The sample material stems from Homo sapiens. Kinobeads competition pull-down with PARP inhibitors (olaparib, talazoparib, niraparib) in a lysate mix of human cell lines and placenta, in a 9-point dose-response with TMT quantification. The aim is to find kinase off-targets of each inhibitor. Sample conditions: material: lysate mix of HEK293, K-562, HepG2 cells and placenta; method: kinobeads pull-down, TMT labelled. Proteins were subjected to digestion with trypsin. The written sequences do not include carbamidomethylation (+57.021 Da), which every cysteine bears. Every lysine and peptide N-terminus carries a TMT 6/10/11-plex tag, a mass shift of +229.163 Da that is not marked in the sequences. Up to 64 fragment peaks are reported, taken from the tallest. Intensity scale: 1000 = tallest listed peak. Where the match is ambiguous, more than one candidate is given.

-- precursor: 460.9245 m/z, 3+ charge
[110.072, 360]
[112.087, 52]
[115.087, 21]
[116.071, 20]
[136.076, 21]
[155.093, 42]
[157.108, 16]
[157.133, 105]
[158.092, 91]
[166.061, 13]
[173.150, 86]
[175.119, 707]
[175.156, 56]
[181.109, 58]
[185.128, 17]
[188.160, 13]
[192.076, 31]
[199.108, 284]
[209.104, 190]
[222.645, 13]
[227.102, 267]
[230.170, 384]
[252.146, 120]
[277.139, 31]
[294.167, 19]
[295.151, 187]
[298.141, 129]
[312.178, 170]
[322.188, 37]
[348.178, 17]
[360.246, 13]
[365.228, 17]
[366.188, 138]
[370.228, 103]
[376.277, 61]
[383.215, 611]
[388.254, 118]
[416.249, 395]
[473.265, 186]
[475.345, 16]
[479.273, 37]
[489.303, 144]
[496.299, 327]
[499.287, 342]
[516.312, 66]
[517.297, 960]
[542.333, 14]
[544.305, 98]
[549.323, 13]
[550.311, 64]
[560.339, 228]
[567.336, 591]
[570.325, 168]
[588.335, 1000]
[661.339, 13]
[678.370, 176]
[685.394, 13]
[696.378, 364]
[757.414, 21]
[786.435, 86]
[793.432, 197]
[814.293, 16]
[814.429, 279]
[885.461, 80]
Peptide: WTAPEAIAHR
Est. probability: 99%
Modified residues: only the fixed ones
Formula: C60[13C]4H98N17[15N]O16
Theoretical neutral mass: 1379.7513 Da
Protein match: Ephrin type-A receptor 1 (EPHA1, P21709)
Position in protein: 792-801
Precursor neutral mass: 1379.752 Da
Order not fixed by the main ion series: none
Ion assignments: y1+ +R at 175.12; y2+ +H at 312.18; y3+ +A at 383.22; y4+ +I at 496.30; y5+ +A at 567.34; y6+ +E at 696.38; y7+ +P at 793.43; b1+ +W at 416.25; b2+ +T at 517.30; b3+ +A at 588.34; b5+ +PE at 814.43; b6+ +A at 885.46; y1-H2O+ at 157.11; y1-NH3+ at 158.09; y2-H2O+ at 294.17; y2-NH3+ at 295.15; y3-NH3+ at 366.19; y4-NH3+ at 479.27; y5-NH3+ at 550.31; y6-H2O+ at 678.37; b2-H2O+ at 499.29; b3-H2O+ at 570.33; a1+ at 388.25; a2+ at 489.30; a3+ at 560.34; a5+ at 786.44; internal AI-CO at 157.13; internal AH-CO at 181.11; internal AI at 185.13; internal PE-CO at 199.11; internal AH at 209.10; internal PE at 227.10; internal APE at 298.14; internal IAH at 322.19; imm H at 110.07; imm R-NH3 at 112.09; tag ion at 230.17